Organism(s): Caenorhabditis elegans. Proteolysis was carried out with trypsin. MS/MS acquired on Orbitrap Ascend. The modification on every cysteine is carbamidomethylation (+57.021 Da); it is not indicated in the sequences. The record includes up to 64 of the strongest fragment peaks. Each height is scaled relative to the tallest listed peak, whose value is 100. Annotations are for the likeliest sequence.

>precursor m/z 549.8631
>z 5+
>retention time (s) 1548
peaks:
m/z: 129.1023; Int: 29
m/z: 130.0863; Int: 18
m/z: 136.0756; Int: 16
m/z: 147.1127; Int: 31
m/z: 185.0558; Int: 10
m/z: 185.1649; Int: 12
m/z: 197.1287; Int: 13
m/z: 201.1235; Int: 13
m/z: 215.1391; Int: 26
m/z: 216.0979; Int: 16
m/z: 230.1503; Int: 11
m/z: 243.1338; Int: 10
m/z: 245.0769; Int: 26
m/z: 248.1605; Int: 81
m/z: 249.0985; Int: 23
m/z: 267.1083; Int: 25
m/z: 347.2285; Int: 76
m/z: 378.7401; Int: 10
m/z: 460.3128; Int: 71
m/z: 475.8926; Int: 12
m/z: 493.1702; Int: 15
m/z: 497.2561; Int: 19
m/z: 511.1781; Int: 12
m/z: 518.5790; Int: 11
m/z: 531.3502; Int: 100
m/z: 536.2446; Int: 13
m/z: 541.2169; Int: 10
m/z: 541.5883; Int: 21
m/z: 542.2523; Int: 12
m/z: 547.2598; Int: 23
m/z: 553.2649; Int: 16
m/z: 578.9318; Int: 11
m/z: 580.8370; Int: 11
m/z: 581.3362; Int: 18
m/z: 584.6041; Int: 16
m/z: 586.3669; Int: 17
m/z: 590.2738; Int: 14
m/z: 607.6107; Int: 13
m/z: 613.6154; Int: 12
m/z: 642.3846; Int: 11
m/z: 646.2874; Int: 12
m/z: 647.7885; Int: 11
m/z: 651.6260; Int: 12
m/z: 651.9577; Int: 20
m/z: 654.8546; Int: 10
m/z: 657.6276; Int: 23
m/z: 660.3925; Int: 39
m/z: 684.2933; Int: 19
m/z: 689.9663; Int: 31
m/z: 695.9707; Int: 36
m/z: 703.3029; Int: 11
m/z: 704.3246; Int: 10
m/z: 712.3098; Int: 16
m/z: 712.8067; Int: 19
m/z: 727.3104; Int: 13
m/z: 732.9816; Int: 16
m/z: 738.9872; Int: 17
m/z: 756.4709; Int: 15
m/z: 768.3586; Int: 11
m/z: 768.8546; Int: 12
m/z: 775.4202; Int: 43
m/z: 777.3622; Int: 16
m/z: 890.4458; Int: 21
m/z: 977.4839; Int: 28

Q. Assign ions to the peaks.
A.
147.1127 y1 +K
248.1605 y2 +T
347.2285 y3 +V
460.3128 y4 +L
531.3502 y5 +A
660.3925 y6 +E
775.4202 y7 +D
890.4458 y8 +D
977.4839 y9 +S
267.1083 b2 +EH
511.1781 b4 +ED
475.8926 b13+++
777.3622 b14++ +Q
518.5790 b14+++
590.2738 b16+++ +SQ
657.6276 b18+++ +SD
695.9707 b19+++ +D
738.9872 b20+++ +E
129.1023 y1-H2O
130.0863 y1-NH3
230.1503 y2-H2O
642.3846 y6-H2O
249.0985 b2-H2O
493.1702 b4-H2O
647.7885 b12-H2O++
704.3246 b13-H2O++
768.3586 b14-H2O++
768.8546 b14-NH3++
201.1235 internal-VT
216.0979 internal-QS
245.0769 internal-ED

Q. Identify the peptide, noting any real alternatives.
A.
1. EHEDSKAANSKDIQSQSDDEALVTK	99%